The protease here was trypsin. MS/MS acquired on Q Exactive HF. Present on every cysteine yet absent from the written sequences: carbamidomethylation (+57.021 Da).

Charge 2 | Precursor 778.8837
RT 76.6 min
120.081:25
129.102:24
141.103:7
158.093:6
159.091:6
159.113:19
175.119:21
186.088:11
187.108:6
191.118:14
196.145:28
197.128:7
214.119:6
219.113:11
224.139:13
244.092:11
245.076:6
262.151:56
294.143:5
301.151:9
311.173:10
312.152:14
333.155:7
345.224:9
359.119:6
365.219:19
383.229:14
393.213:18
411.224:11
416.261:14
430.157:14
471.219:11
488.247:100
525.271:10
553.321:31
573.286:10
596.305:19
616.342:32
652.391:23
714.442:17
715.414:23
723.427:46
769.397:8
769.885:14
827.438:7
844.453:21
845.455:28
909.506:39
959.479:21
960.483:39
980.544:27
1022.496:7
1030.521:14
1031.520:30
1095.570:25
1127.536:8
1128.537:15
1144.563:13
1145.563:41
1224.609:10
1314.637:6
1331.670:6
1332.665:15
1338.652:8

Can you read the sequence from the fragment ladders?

A neutral mass of 1555.753 Da follows from the precursor at m/z 778.8837 with charge 2+.

y series from the C-terminal end, starting value H2O + H+ (19.018):
y1 175.119: +156.101 = R
y3 345.224: +170.105 = tentatively A + V, or G + L/I, order unknown
y4 416.261: +71.037 = A
y5 553.321: +137.060 = H
y6 652.391: +99.070 = V
y7 723.427: +71.036 = A
y8 909.506: +186.079 = W
y9 980.544: +71.038 = A
y10 1095.570: +115.026 = a mass that would fit D
y11 1224.609: +129.039 = E
y12 1338.652: +114.043 = N
From the final y ion to the full peptide (MH+): 218.11 = tentatively A + F, order unknown

From the N-terminus, the b series, with one proton (1.007) as its origin:
b2 219.113: +218.106 = tentatively A + F, order unknown
b3 333.155: +114.042 = N

From these steps alone: <218.106>NE<115.026>AWAVHA<170.105>R.

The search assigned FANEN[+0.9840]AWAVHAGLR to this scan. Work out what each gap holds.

- FA: calculated 218.106, observed 218.106
- N[+0.9840]: calculated 115.027, observed 115.026
- GL: calculated 170.106, observed 170.105
Total: 1555.753 Da calculated, 1555.753 Da from the precursor.

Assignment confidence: high
What each peak is: F immonium 120.081; y1-NH3 158.093; W immonium 159.091; y1 175.119; a2 191.118; b2 219.113; b3 333.155; y3 345.224; NEN[+0.9840] internal 359.119; y4 416.261; ANEN[+0.9840] internal 430.157; y5 553.321; y6 652.391; y7 723.427; p-H2O(2+) 769.885; y8 909.506; y9 980.544; y10 1095.570; y11 1224.609; y12 1338.652